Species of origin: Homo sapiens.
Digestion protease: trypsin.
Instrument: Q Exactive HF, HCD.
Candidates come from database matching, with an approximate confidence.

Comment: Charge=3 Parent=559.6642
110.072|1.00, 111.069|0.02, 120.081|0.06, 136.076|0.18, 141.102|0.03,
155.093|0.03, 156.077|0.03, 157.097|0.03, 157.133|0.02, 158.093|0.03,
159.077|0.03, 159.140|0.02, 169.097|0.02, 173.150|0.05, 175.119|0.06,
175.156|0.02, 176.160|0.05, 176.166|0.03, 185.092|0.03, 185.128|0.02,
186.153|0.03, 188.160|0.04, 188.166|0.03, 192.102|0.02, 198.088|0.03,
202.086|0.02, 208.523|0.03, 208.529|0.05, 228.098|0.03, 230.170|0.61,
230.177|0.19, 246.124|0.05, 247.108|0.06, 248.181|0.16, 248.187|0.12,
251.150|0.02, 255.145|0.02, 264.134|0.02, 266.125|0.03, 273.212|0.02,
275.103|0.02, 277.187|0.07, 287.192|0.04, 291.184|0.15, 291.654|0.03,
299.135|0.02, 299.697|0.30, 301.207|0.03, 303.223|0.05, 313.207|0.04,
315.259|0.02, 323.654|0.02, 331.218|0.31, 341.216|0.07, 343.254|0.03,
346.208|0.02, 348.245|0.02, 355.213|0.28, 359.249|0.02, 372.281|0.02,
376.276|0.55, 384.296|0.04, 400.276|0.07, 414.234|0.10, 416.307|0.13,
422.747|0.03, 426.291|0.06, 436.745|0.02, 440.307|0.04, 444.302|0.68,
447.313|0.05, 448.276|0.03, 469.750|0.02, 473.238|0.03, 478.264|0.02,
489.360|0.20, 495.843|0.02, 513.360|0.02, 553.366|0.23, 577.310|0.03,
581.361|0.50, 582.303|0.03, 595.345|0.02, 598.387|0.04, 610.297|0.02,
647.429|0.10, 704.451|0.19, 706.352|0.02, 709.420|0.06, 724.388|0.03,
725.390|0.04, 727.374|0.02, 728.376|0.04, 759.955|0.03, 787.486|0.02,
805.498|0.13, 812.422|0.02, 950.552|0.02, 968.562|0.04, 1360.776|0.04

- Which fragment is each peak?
  110.072: imm. H
444.302: b2
230.170: intact tag
376.276: y1
581.361: b3
331.218: b1
355.213: b4++
553.366: a3
489.360: y2
704.451: y5
136.076: imm. Y
291.184: b3++
805.498: y6
416.307: a2
647.429: y4
426.291: b2-H2O
709.420: b4
303.223: a1
968.562: y7
159.077: internal TG
266.125: internal HQ
436.745: b5++
950.552: y7-H2O
251.150: internal LH
478.264: b6-H2O++
787.486: y6-H2O
185.128: internal AL
346.208: b4-H2O++
157.133: internal AL-CO
359.249: y1-NH3

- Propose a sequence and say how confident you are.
  (tmt)-TLHQYTGSALK(tmt), secure